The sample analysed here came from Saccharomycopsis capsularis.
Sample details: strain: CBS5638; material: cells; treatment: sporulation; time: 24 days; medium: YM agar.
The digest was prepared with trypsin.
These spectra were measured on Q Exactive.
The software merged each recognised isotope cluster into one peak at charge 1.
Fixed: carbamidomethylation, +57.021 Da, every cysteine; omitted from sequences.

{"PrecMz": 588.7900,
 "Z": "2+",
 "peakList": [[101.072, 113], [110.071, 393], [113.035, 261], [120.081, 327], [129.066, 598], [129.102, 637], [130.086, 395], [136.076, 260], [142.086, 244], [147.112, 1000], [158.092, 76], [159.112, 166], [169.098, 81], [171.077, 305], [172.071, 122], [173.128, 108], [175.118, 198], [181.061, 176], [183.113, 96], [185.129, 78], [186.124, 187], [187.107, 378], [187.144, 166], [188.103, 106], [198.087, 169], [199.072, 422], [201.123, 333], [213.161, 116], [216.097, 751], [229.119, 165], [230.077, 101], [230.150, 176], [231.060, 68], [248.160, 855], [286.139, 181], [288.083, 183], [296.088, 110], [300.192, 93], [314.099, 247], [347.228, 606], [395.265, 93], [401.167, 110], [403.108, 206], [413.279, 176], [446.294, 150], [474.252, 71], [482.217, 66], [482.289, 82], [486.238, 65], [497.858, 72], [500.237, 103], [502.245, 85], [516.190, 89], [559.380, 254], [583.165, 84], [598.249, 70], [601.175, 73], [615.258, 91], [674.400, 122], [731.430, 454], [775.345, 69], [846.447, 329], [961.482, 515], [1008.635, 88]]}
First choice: TNDDGDLVVTK, probability 99%
Mods: none
Calculated mass: 1175.5670 Da
Mass error: -1.3 ppm
Bonds covered: 9 of 10
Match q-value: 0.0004
From protein: Imidazole glycerol phosphate synthase hisHF (DASC09_032000, A0AAV5QLP2)
Position in protein: 267-277
Ions assigned: y(1) = 147.112, y(2) = 248.160, y(3) = 347.228, y(4) = 446.294, y(5) = 559.380, y(6) = 674.400, y(7) = 731.430, y(8) = 846.447, y(9) = 961.482, b(2) = 216.097, y(1)-H2O = 129.102, y(1)-NH3 = 130.086, y(2)-H2O = 230.150, b(2)-H2O = 198.087, b(2)-NH3 = 199.072, b(3)-NH3 = 314.099, b(6)-NH3 = 601.175, a(2) = 188.103, int. VT-CO = 173.128, int. VT-H2O = 183.113, int. VT = 201.123, int. LV = 213.161, int. DL = 229.119, int. ND = 230.077, int. DD = 231.060, int. GDL = 286.139, int. DDG = 288.083, int. VVT = 300.192, int. DGDL = 401.167, int. DDGD = 403.108